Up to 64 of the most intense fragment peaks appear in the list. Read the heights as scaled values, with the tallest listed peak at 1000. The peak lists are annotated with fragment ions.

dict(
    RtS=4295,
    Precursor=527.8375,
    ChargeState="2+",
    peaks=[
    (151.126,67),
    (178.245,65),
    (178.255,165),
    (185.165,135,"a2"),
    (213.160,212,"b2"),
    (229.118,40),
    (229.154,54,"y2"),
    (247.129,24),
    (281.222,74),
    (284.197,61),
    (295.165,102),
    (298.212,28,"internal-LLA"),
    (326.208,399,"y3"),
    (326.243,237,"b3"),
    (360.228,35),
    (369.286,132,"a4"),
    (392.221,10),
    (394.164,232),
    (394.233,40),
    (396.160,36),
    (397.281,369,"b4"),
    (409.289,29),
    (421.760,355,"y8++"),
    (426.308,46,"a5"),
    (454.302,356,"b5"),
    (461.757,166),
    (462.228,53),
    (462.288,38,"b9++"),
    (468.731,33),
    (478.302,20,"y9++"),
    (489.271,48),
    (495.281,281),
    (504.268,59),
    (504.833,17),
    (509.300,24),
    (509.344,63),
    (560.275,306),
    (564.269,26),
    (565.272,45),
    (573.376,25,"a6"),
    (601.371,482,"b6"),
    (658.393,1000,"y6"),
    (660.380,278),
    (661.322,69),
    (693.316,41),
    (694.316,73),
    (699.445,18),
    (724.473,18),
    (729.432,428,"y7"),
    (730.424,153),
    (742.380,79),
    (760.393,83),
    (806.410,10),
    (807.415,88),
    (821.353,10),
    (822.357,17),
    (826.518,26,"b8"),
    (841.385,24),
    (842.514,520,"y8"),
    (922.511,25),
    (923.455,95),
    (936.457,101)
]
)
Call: VLLAGFKPPL
Certainty: firm, 99%
Modifications: none | Formula: C53H87N11O11 | Calculated mass: 1053.6587 Da | Mass error: +1.7 ppm | Bonds covered: 9 of 9 | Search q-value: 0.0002 | Protein match: RING finger protein 17 (RNF17, Q9BXT8) | Position in protein: 1546-1555 | Species: Homo sapiens | Measured neutral mass: 1053.660 Da | Order not shown by the fragments: none
Probable co-eluting peptide: LVFEGIM[Oxidation]EV, 2+, precursor 526.77. Ions: y2 at 247.129, b3 at 360.228, y3 at 394.164, b4 at 489.271, y5 at 564.269, y6 at 693.316, b7 at 806.410

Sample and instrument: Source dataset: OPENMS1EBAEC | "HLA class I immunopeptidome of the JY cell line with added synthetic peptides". Sample source (organism): Homo sapiens. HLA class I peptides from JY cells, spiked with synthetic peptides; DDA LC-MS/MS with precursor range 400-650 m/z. Conditions of this sample: strain: JY cell line. Data were acquired on peptides that had not been treated with a protease. MS/MS fragmentation: CID.